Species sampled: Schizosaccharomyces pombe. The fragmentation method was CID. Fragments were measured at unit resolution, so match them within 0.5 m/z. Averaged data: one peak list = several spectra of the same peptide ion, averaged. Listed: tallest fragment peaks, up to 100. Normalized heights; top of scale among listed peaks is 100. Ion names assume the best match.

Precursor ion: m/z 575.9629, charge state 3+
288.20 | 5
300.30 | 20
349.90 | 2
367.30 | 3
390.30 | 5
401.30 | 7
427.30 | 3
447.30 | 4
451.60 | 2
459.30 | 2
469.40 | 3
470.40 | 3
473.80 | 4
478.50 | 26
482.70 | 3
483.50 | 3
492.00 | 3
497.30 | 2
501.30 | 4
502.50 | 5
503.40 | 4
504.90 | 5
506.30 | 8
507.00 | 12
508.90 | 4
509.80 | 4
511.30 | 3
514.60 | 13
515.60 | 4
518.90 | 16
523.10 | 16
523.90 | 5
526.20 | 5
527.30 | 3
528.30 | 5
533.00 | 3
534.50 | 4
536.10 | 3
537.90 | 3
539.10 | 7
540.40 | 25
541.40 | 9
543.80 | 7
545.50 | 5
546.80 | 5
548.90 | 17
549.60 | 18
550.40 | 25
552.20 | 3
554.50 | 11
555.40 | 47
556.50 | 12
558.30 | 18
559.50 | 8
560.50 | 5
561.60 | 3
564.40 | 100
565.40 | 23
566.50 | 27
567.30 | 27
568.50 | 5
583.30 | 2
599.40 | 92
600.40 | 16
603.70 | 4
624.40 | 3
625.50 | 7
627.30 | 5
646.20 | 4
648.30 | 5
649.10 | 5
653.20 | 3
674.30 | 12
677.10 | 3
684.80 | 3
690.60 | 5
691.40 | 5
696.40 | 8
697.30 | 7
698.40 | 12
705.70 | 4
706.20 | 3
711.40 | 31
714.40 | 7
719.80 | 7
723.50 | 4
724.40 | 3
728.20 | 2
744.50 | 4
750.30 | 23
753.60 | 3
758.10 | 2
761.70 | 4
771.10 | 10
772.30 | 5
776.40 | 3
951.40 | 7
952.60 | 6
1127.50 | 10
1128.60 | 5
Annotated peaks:
  288.20 y(2)
  300.30 y(5)^2+
  367.30 b(3)
  401.30 y(3)
  478.50 y(8)^2+
  507.00 y(9)^2+
  514.60 b(9)^2+
  550.40 y(10)^2+
  555.40 b(10)-H2O^2+
  564.40 b(10)^2+
  599.40 y(5)
  600.40 y(5) iso1
  627.30 b(5)
  696.40 b(6)-H2O
  698.40 y(6)
  714.40 b(6)
  1127.50 b(10)
  1128.60 b(10) iso1
Peptide: THQPYSGPC(cam)VPTIIR (near certain, 99%)
Calculated monoisotopic mass: 1724.8668 Da; Intensity explained: 42%; Bond coverage: 8 of 14; Protein match: 5'-AMP-activated protein kinase subunit beta (amk2, P78789); Protein's organism: Schizosaccharomyces pombe; Residues whose order the peaks leave open: T1-Q3, P4-Y5, P8-C9, P11-T12, I14-R15